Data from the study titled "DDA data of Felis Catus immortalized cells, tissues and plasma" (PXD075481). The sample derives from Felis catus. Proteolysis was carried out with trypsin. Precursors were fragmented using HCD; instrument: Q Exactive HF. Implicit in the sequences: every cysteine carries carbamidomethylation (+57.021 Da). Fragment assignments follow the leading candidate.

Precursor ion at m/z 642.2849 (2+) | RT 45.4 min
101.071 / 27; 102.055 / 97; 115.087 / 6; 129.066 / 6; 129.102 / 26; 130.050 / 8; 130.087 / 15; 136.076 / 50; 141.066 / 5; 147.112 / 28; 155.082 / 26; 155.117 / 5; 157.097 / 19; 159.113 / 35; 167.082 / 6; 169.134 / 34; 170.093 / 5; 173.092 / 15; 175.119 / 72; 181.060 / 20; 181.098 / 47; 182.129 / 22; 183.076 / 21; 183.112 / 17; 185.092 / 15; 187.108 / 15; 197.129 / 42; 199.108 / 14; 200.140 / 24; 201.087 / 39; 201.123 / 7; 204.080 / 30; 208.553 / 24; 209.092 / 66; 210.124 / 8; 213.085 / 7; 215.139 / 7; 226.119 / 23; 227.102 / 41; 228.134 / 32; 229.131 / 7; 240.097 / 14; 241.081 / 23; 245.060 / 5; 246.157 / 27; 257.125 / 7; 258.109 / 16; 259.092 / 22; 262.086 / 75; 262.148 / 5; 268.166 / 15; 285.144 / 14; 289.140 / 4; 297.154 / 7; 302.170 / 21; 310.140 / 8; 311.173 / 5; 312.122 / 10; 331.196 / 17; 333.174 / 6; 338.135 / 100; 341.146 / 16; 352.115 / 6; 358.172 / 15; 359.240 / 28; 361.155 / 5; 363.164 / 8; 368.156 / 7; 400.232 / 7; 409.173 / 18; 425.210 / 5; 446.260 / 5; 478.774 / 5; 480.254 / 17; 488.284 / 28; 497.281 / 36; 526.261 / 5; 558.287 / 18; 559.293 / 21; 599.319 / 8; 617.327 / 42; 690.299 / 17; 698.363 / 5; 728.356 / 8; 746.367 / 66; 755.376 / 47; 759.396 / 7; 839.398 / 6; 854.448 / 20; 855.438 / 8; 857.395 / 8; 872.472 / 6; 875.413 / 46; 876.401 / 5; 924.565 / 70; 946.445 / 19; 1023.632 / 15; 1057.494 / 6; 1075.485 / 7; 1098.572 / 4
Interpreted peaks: 175.12 y1 +R, 246.16 y2 +A, 359.24 y3 +L, 488.28 y4 +E, 617.33 y5 +E, 746.37 y6 +E, 875.41 y7 +E, 946.45 y8 +A, 1075.49 y9 +E, 209.09 b2 +(pyro)-QP, 338.14 b3 +E, 409.17 b4 +A, 229.13 y2-17, 599.32 y5-18, 728.36 y6-18, 857.40 y7-18, 181.10 a2, 310.14 a3, 101.07 imm. Q, 102.06 imm. E
Sequence: (pyro)-QPEAEEEELAR, 99%
Monoisotopic mass: 1282.5677 Da
Explained intensity: 35%
Protein match: AP-3 complex subunit delta domain-containing protein (AP3D1, A0ABI8AS10)
Residues: 657-667
Species: Felis catus
Precursor neutral mass: 1282.555 Da
Stretches of unproven order: Q1-P2